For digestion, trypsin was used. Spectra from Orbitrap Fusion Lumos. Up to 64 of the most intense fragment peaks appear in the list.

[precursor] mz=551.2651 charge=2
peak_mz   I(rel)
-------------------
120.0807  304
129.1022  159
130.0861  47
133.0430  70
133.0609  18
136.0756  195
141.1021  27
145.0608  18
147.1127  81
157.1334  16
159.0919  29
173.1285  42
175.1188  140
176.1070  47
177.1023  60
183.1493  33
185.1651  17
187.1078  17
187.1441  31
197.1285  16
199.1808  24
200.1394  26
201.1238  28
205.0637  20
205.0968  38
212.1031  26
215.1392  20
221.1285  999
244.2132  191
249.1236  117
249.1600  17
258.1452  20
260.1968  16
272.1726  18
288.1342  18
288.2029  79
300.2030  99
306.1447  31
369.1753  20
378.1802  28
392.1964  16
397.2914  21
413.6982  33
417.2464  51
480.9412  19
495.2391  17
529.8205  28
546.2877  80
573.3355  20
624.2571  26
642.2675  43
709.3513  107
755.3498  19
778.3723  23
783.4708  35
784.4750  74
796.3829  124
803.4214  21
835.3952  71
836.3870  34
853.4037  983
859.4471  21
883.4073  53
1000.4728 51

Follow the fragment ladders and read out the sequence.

The precursor ion at m/z 551.2651 carries charge 2+, so its neutral mass is 1100.516 Da.

y ladder (C-terminus first), start = water + proton (19.018):
y1 175.1188: +156.1010 = R
y2 288.2029: +113.0841 = L/I
y3 417.2464: +129.0435 = E
y4 546.2877: +129.0413 = E
y5 709.3513: +163.0636 = Y
y6 796.3829: +87.0316 = S
y7 853.4037: +57.0208 = G
y8 1000.4728: +147.0691 = F
Gap between the last y ion and the whole peptide (MH+): 101.05 = T

b ladder (N-terminus first), start = proton (1.007):
b2 249.1236: +248.1163 = a gap that fits F + T (order open)
b3 306.1447: +57.0211 = G

Matched peptide: TFGSYEELR. Calculated mass: 1100.514 Da. Caveat: nothing in these steps tells L from I.

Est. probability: 99%
Fragment ions: imm F (120.08); imm Y (136.08); GS internal (145.06); y1 (175.12); FG-CO internal (177.10); FG internal (205.10); a2 (221.13); b2 (249.12); b3-H2O (288.13); y2 (288.20); b3 (306.14); y3 (417.25); y4 (546.29); y5 (709.35); y6-H2O (778.37); y6 (796.38); y7-H2O (835.40); y7 (853.40); y8 (1000.47)